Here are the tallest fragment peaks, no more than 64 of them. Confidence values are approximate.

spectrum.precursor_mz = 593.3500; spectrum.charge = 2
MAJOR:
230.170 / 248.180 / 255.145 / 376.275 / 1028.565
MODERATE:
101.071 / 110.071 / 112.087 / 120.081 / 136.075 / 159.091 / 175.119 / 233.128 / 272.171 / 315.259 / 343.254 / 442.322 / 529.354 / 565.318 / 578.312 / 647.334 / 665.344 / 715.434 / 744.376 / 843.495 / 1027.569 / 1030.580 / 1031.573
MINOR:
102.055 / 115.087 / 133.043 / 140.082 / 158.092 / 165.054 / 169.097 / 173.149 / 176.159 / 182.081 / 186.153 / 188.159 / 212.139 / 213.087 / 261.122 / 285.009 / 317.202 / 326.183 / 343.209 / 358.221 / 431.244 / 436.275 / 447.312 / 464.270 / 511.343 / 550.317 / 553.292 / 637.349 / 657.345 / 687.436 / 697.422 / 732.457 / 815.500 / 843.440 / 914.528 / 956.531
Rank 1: (+229.16)-LVSWQAPR
Posterior probability: 99%
Elemental formula: C52[13C]4H89N14[15N]O13 | Theoretical neutral mass: 1184.6869 Da | Error: -1.2 ppm | Explained intensity: 45% | Protein match: Fibronectin (Fn1, P11276) | Taxon: Mus musculus | Neutral mass: 1184.685 Da
Annotated peaks:
175.119  y(1)
272.171  y(2)
343.209  y(3)
657.345  y(5)
744.376  y(6)
843.440  y(7)
343.254  b(1)
442.322  b(2)
529.354  b(3)
715.434  b(4)
843.495  b(5)
914.528  b(6)
158.092  y(1)-NH3
255.145  y(2)-NH3
326.183  y(3)-NH3
511.343  b(3)-H2O
697.422  b(4)-H2O
315.259  a(1)
687.436  a(4)
815.500  a(5)
101.071  Imm-Q
112.087  Imm-R-NH3
159.091  Imm-W
230.170  intact tag

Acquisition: Organism of origin: Mus musculus. Sample details: material: primary lung fibroblasts; tmt channels: control, hypoosmotic, hyperosmotic, low temperature, high temperature (duplicates) mixed in one run. Proteolysis was carried out with trypsin. Instrument: Q Exactive (fragmentation by HCD).